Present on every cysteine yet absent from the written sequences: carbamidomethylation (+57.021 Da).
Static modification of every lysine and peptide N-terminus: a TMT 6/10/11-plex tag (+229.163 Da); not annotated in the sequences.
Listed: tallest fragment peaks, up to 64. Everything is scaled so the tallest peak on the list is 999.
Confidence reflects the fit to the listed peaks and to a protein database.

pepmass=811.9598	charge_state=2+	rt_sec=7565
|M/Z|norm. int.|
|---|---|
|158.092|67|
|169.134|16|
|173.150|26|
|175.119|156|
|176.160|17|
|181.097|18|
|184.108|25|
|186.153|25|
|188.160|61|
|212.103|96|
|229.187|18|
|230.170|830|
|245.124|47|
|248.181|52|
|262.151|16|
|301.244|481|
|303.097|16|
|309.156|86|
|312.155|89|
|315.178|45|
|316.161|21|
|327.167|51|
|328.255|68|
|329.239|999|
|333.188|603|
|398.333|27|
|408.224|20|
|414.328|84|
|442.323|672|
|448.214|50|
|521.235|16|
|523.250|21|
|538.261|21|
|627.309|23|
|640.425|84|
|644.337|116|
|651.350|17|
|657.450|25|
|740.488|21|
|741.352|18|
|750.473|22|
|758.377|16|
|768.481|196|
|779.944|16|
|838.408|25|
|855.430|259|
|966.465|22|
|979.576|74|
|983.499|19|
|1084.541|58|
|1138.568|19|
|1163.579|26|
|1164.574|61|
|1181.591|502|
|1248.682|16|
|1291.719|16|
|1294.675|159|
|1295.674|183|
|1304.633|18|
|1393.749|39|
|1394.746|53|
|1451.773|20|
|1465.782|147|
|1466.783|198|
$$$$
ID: VLPTQPNPVDASR, secure, 99%
PTMs: only the fixed ones
Molecular formula: C68[13C]4H120N19[15N]O22
Share of listed intensity explained: 87%
Cleavages seen: 11 of 12
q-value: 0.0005
Species: Homo sapiens
Precursor neutral mass: 1621.905 Da
Residues the ladder does not order: P8-V9
Explained peaks: y1-NH3 at 158.092; y1 at 175.119; int PN-CO at 184.108; int PN at 212.103; tag ion at 230.170; y2-NH3 at 245.124; y2 at 262.151; a1 at 301.244; int PNP at 309.156; int PVD at 312.155; y3-H2O at 315.178; y3-NH3 at 316.161; int PTQ at 327.167; b1 at 329.239; y3 at 333.188; int PNPV at 408.224; a2 at 414.328; b2 at 442.323; y4 at 448.214; int PNPVD at 523.250; int PTQPN at 538.261; y6-NH3 at 627.309; b4 at 640.425; y6 at 644.337; a5 at 740.488; y7-NH3 at 741.352; b5-H2O at 750.473; y7 at 758.377; b5 at 768.481; y8-NH3 at 838.408; y8 at 855.430; y9-NH3 at 966.465; b7 at 979.576; y9 at 983.499; y10 at 1084.541; y11-H2O at 1163.579; y11-NH3 at 1164.574; y11 at 1181.591; y12 at 1294.675; y12 iso1 at 1295.674

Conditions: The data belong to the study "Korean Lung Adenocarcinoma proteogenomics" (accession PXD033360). This one is from Homo sapiens. enzyme=trypsin. Fragmentation was carried out by HCD, with Q Exactive as the instrument.